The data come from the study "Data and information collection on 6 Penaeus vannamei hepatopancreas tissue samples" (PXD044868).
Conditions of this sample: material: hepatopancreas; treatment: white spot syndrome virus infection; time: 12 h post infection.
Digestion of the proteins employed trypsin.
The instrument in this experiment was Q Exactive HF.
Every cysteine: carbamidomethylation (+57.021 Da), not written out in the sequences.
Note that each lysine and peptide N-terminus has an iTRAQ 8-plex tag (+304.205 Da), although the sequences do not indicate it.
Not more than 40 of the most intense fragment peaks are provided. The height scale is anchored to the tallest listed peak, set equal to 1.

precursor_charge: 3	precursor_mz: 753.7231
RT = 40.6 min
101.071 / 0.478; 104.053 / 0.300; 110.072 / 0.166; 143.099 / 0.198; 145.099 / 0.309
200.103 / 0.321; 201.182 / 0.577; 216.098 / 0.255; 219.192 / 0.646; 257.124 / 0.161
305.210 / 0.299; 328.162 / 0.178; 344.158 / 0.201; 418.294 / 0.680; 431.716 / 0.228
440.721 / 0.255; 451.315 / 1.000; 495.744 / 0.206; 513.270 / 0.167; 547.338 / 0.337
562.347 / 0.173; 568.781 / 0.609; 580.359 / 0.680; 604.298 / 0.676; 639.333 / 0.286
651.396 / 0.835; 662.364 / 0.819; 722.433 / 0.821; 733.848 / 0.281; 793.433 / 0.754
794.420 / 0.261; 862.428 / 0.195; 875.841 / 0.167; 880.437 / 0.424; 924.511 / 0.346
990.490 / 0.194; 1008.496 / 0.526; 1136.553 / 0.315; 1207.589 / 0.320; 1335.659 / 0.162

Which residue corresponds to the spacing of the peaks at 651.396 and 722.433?
The gap equals 71.037 and corresponds to alanine (A), which has a residue mass of 71.037.

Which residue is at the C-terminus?
Lysine, i.e. K.

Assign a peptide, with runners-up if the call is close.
{"IEDMSQQAQMAAAEK": "near certain"}

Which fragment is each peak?
y1 = 451.315, y2 = 580.359, y3 = 651.396, y4 = 722.433, y6 = 924.511, b1 = 418.294, b2 = 547.338, b3 = 662.364, b5 = 880.437, b6 = 1008.496, b7 = 1136.553, b8 = 1207.589, b9 = 1335.659, y2-H2O = 562.347, b5-H2O = 862.428, b6-H2O = 990.490, QA internal = 200.103, SQ internal = 216.098, QQ internal = 257.124, QQA internal = 328.162, SQQ internal = 344.158, Q immonium = 101.071, M immonium = 104.053, cleaved tag = 305.210

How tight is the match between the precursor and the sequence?
The theoretical value, m/z 753.7238, yields a relative error of -1.0 ppm.

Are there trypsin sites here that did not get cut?
None.

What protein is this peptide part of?
Nascent polypeptide-associated complex alpha (C7M84_020412, A0A3R7LXD0), residues 117 to 131.